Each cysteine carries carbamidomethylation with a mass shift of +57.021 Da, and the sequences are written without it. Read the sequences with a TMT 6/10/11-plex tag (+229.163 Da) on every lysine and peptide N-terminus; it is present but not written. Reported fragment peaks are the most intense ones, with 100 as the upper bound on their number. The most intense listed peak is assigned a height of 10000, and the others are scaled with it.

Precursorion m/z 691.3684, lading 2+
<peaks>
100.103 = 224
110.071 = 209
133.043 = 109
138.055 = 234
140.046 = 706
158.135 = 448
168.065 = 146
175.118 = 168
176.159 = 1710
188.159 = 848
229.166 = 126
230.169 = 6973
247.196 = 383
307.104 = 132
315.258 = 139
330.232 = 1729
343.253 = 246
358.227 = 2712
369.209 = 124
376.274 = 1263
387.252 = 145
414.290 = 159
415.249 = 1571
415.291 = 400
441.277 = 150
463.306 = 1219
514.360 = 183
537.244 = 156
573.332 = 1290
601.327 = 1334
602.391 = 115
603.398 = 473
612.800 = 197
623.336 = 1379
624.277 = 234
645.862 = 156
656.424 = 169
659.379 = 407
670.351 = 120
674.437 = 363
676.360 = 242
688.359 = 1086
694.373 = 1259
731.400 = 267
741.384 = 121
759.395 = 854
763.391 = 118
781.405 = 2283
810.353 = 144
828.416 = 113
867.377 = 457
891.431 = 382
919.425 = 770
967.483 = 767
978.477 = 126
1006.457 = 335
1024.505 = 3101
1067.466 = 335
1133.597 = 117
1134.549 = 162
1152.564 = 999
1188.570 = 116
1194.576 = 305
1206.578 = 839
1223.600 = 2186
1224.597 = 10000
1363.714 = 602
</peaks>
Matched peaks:
mz,ion
376.274,y1+
463.306,y2+
623.336,y3+
694.373,y4+
781.405,y5+
967.483,y6+
1024.505,y7+
358.227,b1+
415.249,b2+
601.327,b3+
688.359,b4+
759.395,b5+
919.425,b6+
1006.457,b7+
676.360,y4-H2O+
763.391,y5-H2O+
670.351,b4-H2O+
741.384,b5-H2O+
330.232,a1+
387.252,a2+
573.332,a3+
731.400,a5+
891.431,a6+
133.043,imm(C(cam))
230.169,cleaved tag
Peptide call: QGWSACSK
Conf.: confident
Calculated monoisotopic mass: 1380.7226 Da
Precursor error: -0.2 ppm
Backbone bonds with an ion: 7 of 7
Source protein: Uncharacterized protein (NEMVEDRAFT_v1g212210, A7SH51)
Location: 17-24

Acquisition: Source organism: Nematostella vectensis. Conditions of this sample: material: decellularized mesoglea (extracellular matrix). Proteolysis was carried out with trypsin. The data come from Q Exactive.